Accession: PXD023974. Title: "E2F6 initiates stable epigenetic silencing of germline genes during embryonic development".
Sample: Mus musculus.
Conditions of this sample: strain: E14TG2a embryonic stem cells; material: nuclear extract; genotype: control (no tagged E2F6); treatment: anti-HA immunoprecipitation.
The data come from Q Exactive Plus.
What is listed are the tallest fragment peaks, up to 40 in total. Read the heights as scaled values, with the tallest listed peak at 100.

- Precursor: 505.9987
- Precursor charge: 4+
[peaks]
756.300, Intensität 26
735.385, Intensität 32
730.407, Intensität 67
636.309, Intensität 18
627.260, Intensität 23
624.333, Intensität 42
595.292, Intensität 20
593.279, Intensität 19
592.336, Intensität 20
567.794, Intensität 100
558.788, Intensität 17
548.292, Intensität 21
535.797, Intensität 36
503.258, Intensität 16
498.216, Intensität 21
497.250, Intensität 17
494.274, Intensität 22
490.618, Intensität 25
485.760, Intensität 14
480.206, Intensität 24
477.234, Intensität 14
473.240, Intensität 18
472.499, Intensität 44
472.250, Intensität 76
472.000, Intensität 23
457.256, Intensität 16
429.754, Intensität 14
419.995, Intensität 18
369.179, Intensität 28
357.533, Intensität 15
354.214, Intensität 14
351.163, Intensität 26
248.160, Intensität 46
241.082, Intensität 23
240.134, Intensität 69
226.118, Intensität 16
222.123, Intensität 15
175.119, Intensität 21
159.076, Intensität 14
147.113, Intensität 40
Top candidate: no confident match